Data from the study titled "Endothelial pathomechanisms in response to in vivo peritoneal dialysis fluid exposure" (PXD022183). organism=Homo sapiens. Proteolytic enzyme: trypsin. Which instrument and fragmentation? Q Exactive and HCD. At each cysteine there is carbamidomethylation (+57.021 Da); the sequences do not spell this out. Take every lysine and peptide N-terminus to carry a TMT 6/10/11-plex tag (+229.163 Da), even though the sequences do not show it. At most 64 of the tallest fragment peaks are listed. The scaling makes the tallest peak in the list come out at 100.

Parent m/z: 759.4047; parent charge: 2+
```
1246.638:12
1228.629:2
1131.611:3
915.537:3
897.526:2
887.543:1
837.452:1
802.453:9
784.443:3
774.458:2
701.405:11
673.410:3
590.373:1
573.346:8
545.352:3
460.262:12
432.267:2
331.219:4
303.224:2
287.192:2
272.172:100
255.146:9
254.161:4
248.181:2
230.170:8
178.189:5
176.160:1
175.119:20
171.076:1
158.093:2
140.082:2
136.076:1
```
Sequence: TELQTITN(deam)DPR, probability 0.95
Mods: deamidation on N8 | Calculated mass: 1516.7936 Da | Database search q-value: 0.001 | Taxon: Homo sapiens | Neutral mass: 1516.795 Da
Assigned peaks:
175.119	y1
272.172	y2
331.219	b1
460.262	b2
573.346	b3
701.405	b4
802.453	b5
915.537	b6
1131.611	b8
1246.638	b9
158.093	y1-17
254.161	y2-18
255.146	y2-17
784.443	b5-18
897.526	b6-18
1228.629	b9-18
303.224	a1
432.267	a2
545.352	a3
673.410	a4
774.458	a5
887.543	a6
230.170	intact tag